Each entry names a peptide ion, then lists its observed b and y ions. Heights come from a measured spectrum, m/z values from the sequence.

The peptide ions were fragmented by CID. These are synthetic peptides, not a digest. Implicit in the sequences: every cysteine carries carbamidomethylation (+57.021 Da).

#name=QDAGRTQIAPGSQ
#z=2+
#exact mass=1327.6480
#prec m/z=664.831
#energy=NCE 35
             m/z  intensidade [%]       atribuição
--------------------------------------------------
         234.108                2               y2
         244.093                4               b2
         315.130                2               b3
         388.183               66               y4
         459.220               16               y5
         471.244                2           b9(2+)
         479.259                3           y9(2+)
         519.770                3          b10(2+)
         543.289                2          y11(2+)
         572.304                4               y6
         591.797               26          b12(2+)
         600.802                6          y12(2+)
         629.300                5               b6
         700.362                2               y7
         870.443               14               b8
         941.480              100               b9
         957.511                2               y9
        1085.570                4              y11
        1095.554                2              b11
        1182.586                7              b12

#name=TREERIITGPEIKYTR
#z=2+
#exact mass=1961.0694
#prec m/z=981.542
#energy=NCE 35
             m/z  intensidade [%]       atribuição
--------------------------------------------------
         387.199               19               b3
         439.230                5               y3
         516.241               24               b4
         567.325                3               y4
         641.841                8          b11(2+)
         672.342                5               b5
         680.409               43               y5
         723.925               14          y12(2+)
         762.431               14          b13(2+)
         788.446               19          y13(2+)
         843.962               81          b14(2+)
         852.968               30          y14(2+)
         894.486               27          b15(2+)
         898.510                5               b7
         906.504               11               y7
         931.018               19          y15(2+)
         963.526              100               y8
        1056.580                5               b9
        1064.573               14               y9
        1177.658               14              y10
        1282.675               30              b11
        1290.742               27              y11
        1395.759                3              b12
        1446.843               19              y12
        1523.854                3              b13
        1575.885               22              y13
        1686.917                5              b14
        1704.928                5              y14

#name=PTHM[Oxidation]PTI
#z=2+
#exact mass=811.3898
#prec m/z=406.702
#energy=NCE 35
             m/z  intensidade [%]       atribuição
--------------------------------------------------
         132.102                3               y1
         199.108                5               b2
         233.150                3               y2
         290.631                2           b5(2+)
         330.202               27               y3
         336.167                6               b3
         341.155              100           b6(2+)
         358.176                1           y6(2+)
         477.238               11               y4
         483.202               25               b4
         580.255                2               b5
         614.297                2               y5
         681.302               11               b6
         715.344                2               y6

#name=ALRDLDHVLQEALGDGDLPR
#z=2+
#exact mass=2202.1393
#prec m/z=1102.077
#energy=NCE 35
             m/z  intensidade [%]       atribuição
--------------------------------------------------
         341.230                1               b3
         385.256               26               y3
         456.257                6               b4
         500.283                3               y4
         521.762                1          y10(2+)
         557.304               53               y5
         569.341                3               b5
         581.322                1          b10(2+)
         642.333                1          y12(2+)
         645.844                1          b11(2+)
         672.331                1               y6
         681.362                4          b12(2+)
         684.367               97               b6
         729.353                3               y7
         737.904                3          b13(2+)
         760.397                1          y14(2+)
         766.415                3          b14(2+)
         821.426                6               b7
         823.928                4          b15(2+)
         842.437                6               y8
         852.439                3          b16(2+)
         874.452                5          y16(2+)
         909.953                5          b17(2+)
         913.474               16               y9
         920.495                6               b8
         931.966                3          y17(2+)
         966.495               92          b18(2+)
        1010.016                9          y18(2+)
        1015.021                4          b19(2+)
        1033.579                8               b9
        1042.516               14              y10
        1066.558                9          y19(2+)
        1170.575                5              y11
        1283.659                9              y12
        1290.680               10              b11
        1361.717                4              b12
        1382.727                4              y13
        1474.801                4              b13
        1519.786              100              y14
        1634.813                3              y15
        1646.850               68              b15
        1703.871                3              b16
        1747.897                6              y16
        1818.898               31              b17
        1862.924                3              y17
        1931.982                4              b18

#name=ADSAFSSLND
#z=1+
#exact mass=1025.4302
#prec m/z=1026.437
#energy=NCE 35
             m/z  intensidade [%]       atribuição
--------------------------------------------------
         361.172                3               y3
         448.204                3               y4
         492.209               12               b5
         535.236               21               y5
         579.241               17               b6
         666.273               19               b7
         682.304               34               y6
         753.341                8               y7
         779.357              100               b8
         840.373               17               y8
         893.400               69               b9
         955.400                3               y9

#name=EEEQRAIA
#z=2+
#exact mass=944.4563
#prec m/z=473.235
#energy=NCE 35
             m/z  intensidade [%]       atribuição
--------------------------------------------------
         203.139                4               y2
         259.092                3               b2
         274.176                3               y3
         344.193                2           y6(2+)
         372.170                5           b6(2+)
         388.135                2               b3
         408.714                3           y7(2+)
         428.712              100           b7(2+)
         430.277                8               y4
         516.194                1               b4
         558.336                6               y5
         687.378                5               y6
         743.332                8               b6

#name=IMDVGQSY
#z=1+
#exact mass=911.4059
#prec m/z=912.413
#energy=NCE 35
             m/z  intensidade [%]       atribuição
--------------------------------------------------
         269.113                2               y2
         360.159               12               b3
         397.172                6               y3
         454.193               10               y4
         459.227               12               b4
         516.249                6               b5
         553.262               23               y5
         644.307               69               b6
         668.289               29               y6
         731.339              100               b7
         799.329                3               y7

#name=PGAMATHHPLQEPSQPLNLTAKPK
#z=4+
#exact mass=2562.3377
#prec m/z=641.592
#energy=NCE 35
             m/z  intensidade [%]       atribuição
--------------------------------------------------
         226.119                3               b3
         244.166                4               y2
         295.524                2           y8(3+)
         329.218                2           y6(2+)
         357.159                1               b4
         372.261                2               y3
         386.240                3           y7(2+)
         402.185                7           b8(2+)
         424.205                3          b12(3+)
         428.196                2               b5
         443.298                5               y4
         450.711                2           b9(2+)
         456.556               11          b13(3+)
         485.566               12          b14(3+)
         491.308               36           y9(2+)
         507.253                6          b10(2+)
         528.253                8          b15(3+)
         529.244                2               b6
         544.345               18               y5
         555.338                3          y10(2+)
         560.603               10          b16(3+)
         571.282                7          b11(2+)
         587.668               24          y16(3+)
         598.298                2          b17(3+)
         598.854                2          y11(2+)
         633.355                7          y17(3+)
         647.380                4          y12(2+)
         657.429                9               y6
         666.303                6               b7
         674.007               10          b19(3+)
         679.041                3          y18(3+)
         684.330                3          b13(2+)
         707.690                3          b20(3+)
         711.901                2          y13(2+)
         712.724                3          y19(3+)
         727.846                7          b14(2+)
         731.369                2          b21(3+)
         736.403               14          y20(3+)
         771.472               36               y7
         774.067                5          b22(3+)
         775.930                6          y14(2+)
         780.083               15          y21(3+)
         791.875              100          b15(2+)
         803.362               21               b8
         806.418                1          b23(3+)
         822.769               17          y23(3+)
         832.473                2          y15(2+)
         840.402                1          b16(2+)
         880.999               35          y16(2+)
         884.556                4               y8
         896.944               10          b17(2+)
         953.965               10          b18(2+)
         981.609               20               y9
        1010.507                2          b19(2+)
        1013.499                1              b10
        1096.549                3          b21(2+)
        1270.600                2              b12

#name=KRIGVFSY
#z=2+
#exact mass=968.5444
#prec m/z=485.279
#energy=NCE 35
             m/z  intensidade [%]       atribuição
--------------------------------------------------
         182.081               69               y1
         269.113               54               y2
         277.692                1           b5(2+)
         285.203               10               b2
         351.227                7           b6(2+)
         394.742              100           b7(2+)
         398.287                6               b3
         416.182               12               y3
         421.232               10           y7(2+)
         455.309                5               b4
         515.250                1               y4
         554.377               33               b5
         685.356               17               y6
         701.446               62               b6
         788.478               50               b7
         841.457               10               y7

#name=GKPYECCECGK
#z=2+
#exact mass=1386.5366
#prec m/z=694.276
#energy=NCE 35
             m/z  intensidade [%]       atribuição
--------------------------------------------------
         364.165                2               y3
         575.282                2               b5
         601.717              100           y9(2+)
         653.238                2               y5
         665.765                1          y10(2+)
         813.269                8               y6
         942.311                8               y7
        1024.386                2               b8
        1105.375                4               y8
        1184.417                2               b9
        1202.427               33               y9

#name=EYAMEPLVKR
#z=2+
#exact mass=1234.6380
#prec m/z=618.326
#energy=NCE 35
             m/z  intensidade [%]       atribuição
--------------------------------------------------
         175.119                4               y1
         293.113                8               b2
         303.214                9               y2
         306.713                2           y5(2+)
         364.150               15               b3
         371.235                4           y6(2+)
         402.282                6               y3
         436.755                9           y7(2+)
         472.273               43           y8(2+)
         495.191                6               b4
         531.270                4           b9(2+)
         553.805               25           y9(2+)
         612.419              100               y5
         741.462               45               y6
         834.370               19               b7
         872.502               32               y7
         933.439                6               b8
         943.539               34               y8
        1061.534                2               b9

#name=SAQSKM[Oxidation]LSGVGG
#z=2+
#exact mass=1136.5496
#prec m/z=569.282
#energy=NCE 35
             m/z  intensidade [%]       atribuição
--------------------------------------------------
         287.135                1               b3
         289.151                3               y4
         374.167                2               b4
         376.183                8               y5
         425.210                1           b8(2+)
         453.721                8           b9(2+)
         489.267               41               y6
         490.247               26          y10(2+)
         502.262                4               b5
         503.255              100          b10(2+)
         525.766                3          y11(2+)
         531.766               31          b11(2+)
         636.302                2               y7
         649.297                2               b6
         762.381                9               b7
         764.397                1               y8
         849.413               12               b8
         851.429                6               y9
         906.435                8               b9
        1005.503                1              b10